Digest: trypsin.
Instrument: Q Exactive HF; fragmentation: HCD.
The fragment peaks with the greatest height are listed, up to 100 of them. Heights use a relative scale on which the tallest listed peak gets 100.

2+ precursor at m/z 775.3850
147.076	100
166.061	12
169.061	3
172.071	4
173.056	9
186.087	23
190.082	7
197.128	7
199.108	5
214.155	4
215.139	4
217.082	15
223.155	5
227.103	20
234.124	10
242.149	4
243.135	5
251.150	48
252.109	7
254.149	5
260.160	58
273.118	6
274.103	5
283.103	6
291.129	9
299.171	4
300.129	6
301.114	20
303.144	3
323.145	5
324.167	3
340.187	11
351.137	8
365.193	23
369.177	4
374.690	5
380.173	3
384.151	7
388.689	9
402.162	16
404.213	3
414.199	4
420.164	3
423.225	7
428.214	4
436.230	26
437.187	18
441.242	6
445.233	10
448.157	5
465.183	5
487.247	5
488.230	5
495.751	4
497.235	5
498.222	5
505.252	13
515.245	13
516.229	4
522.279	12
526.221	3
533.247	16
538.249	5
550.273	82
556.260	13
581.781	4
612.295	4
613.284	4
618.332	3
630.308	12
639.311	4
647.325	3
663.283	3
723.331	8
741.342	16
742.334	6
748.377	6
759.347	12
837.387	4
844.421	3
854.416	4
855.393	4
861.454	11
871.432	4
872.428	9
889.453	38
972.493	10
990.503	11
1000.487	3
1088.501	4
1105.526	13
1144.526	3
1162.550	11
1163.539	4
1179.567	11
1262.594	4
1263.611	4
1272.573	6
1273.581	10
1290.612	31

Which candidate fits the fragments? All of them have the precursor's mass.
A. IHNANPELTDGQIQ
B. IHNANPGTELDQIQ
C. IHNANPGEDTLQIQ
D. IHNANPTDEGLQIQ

The answer is A.

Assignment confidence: 99%
Ion assignments:
m/z 147.076: y1
m/z 173.056: int. DG
m/z 186.087: int. NA
m/z 197.128: int. LT-H2O
m/z 199.108: int. PE-CO
m/z 215.139: int. LT
m/z 217.082: int. TD
m/z 223.155: a2
m/z 227.103: int. PE
m/z 242.149: y2-H2O
m/z 243.135: y2-NH3
m/z 251.150: b2
m/z 252.109: int. HN
m/z 260.160: y2
m/z 274.103: int. TDG
m/z 299.171: int. GQI
m/z 300.129: int. NAN
m/z 301.114: int. DGQ
m/z 323.145: int. HNA
m/z 340.187: int. PEL
m/z 365.193: b3
m/z 380.173: b7-NH3^2
m/z 388.689: b7^2
m/z 402.162: int. TDGQ
m/z 414.199: int. DGQI
m/z 428.214: y4-NH3
m/z 436.230: b4
m/z 437.187: int. HNAN
m/z 487.247: b9-NH3^2
m/z 495.751: b9^2
m/z 522.279: a5
m/z 533.247: b5-NH3
m/z 550.273: b5
m/z 556.260: int. PELTD
m/z 581.781: b11^2
m/z 613.284: int. PELTDG
m/z 647.325: b6
m/z 759.347: b7-NH3
m/z 861.454: a8
m/z 872.428: b8-NH3
m/z 889.453: b8
m/z 972.493: b9-H2O
m/z 990.503: b9
m/z 1000.487: y9
m/z 1088.501: b10-NH3
m/z 1105.526: b10
m/z 1144.526: b11-H2O
m/z 1162.550: b11
m/z 1273.581: b12-NH3
m/z 1290.612: b12